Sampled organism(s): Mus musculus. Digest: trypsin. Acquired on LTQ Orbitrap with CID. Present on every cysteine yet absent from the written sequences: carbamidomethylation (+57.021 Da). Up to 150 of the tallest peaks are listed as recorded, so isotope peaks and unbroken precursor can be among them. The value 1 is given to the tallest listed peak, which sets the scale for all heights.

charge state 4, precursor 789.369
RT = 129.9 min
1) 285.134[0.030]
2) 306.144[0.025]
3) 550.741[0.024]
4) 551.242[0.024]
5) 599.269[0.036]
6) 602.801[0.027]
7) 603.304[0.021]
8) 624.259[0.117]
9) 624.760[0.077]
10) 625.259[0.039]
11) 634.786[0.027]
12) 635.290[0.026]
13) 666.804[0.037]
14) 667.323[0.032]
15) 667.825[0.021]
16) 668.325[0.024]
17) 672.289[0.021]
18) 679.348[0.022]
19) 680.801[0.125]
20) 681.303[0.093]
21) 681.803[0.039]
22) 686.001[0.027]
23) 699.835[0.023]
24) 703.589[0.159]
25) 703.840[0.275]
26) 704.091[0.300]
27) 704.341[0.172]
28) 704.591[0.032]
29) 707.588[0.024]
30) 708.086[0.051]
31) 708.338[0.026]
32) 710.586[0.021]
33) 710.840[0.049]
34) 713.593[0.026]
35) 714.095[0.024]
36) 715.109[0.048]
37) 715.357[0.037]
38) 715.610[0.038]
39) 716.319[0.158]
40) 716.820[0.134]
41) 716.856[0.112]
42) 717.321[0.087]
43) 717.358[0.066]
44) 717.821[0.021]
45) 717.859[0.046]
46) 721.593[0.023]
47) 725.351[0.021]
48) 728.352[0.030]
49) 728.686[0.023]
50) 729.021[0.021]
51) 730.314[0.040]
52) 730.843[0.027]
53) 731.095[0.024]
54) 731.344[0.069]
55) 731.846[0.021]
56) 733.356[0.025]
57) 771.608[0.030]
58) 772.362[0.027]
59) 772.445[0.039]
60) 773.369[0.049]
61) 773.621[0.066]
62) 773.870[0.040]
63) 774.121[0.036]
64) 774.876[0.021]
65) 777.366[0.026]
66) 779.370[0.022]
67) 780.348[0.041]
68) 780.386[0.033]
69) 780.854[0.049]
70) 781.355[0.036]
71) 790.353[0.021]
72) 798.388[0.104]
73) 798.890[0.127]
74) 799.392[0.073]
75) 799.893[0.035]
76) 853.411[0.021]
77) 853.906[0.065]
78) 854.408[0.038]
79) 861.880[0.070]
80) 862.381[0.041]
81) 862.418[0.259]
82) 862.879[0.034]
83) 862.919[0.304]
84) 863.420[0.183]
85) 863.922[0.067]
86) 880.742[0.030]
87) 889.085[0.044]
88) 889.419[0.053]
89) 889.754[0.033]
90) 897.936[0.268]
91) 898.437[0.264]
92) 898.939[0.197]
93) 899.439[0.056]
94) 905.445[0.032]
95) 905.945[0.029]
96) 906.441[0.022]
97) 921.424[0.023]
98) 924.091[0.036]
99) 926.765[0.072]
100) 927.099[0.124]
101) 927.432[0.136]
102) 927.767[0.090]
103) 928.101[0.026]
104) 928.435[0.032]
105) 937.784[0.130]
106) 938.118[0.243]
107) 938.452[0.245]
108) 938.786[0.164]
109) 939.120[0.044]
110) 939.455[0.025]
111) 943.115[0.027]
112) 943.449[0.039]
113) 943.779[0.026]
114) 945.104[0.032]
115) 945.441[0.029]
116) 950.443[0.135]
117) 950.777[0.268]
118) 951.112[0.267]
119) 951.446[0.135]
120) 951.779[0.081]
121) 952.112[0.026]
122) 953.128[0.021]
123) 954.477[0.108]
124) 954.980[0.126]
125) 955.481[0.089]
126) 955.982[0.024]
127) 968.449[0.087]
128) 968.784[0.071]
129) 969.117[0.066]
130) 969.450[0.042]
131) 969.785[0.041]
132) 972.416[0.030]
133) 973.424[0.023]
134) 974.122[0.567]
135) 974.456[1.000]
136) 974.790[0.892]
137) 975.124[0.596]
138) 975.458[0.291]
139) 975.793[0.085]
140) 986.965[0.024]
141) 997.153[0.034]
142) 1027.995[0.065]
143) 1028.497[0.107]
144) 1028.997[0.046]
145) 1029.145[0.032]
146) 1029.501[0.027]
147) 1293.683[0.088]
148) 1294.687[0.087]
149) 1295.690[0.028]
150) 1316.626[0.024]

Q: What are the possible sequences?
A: AYAANSHQEQM[Oxidation]LAQYVESFTQGSIEAHK
Confidence in the match: very high, 99%

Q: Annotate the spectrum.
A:
m/z 306.144: b3
m/z 550.741: b10^2+
m/z 551.242: b10^2+ M+1
m/z 602.801: y11^2+
m/z 603.304: y11^2+ M+1
m/z 624.259: b11^2+
m/z 624.760: b11^2+ M+1
m/z 625.259: b11^2+ M+2
m/z 667.323: y12^2+
m/z 667.825: y12^2+ M+1
m/z 668.325: y12^2+ M+2
m/z 672.289: b12-NH3^2+
m/z 680.801: b12^2+
m/z 681.303: b12^2+ M+1
m/z 681.803: b12^2+ M+2
m/z 708.338: y13-NH3^2+
m/z 716.319: b13^2+
m/z 716.820: b13^2+ M+1
m/z 716.856: y13^2+
m/z 717.321: b13^2+ M+2
m/z 717.358: y13^2+ M+1
m/z 717.821: b13^2+ M+3
m/z 717.859: y13^2+ M+2
m/z 728.352: y19^3+
m/z 728.686: y19^3+ M+1
m/z 729.021: y19^3+ M+2
m/z 730.843: y26^4+
m/z 731.095: y26^4+ M+1
m/z 731.344: y26^4+ M+2
m/z 771.608: y27^4+
m/z 773.369: prec-CH4SO^4+
m/z 773.621: prec-CH4SO^4+ M+1
m/z 773.870: prec-CH4SO^4+ M+2
m/z 774.121: prec-CH4SO^4+ M+3
m/z 780.348: b14^2+
m/z 780.854: b14^2+ M+1
m/z 781.355: b14^2+ M+2
m/z 798.388: y14^2+
m/z 798.890: y14^2+ M+1
m/z 799.392: y14^2+ M+2
m/z 799.893: y14^2+ M+3
m/z 853.411: y15-H2O^2+
m/z 853.906: y15-NH3^2+
m/z 854.408: y15-NH3^2+ M+1
m/z 861.880: b15^2+
m/z 862.381: b15^2+ M+1
m/z 862.418: y15^2+
m/z 862.879: b15^2+ M+2
m/z 862.919: y15^2+ M+1
m/z 863.420: y15^2+ M+2
m/z 863.922: y15^2+ M+3
m/z 897.936: y16^2+
m/z 898.437: y16^2+ M+1
m/z 898.939: y16^2+ M+2
m/z 899.439: y16^2+ M+3
m/z 926.765: y24^3+
m/z 927.099: y24^3+ M+1
m/z 927.432: y24^3+ M+2
m/z 927.767: y24^3+ M+3
m/z 950.443: y25^3+
m/z 950.777: y25^3+ M+1
m/z 951.112: y25^3+ M+2
m/z 951.446: y25^3+ M+3
m/z 954.477: y17^2+
m/z 954.980: y17^2+ M+1
m/z 955.481: y17^2+ M+2
m/z 955.982: y17^2+ M+3
m/z 972.416: b9
m/z 973.424: b9 M+1
m/z 974.122: y26^3+
m/z 974.456: y26^3+ M+1
m/z 974.790: y26^3+ M+2
m/z 975.124: y26^3+ M+3
m/z 1027.995: y18^2+
m/z 1028.497: y18^2+ M+1
m/z 1028.997: y18^2+ M+2
m/z 1029.501: y18^2+ M+3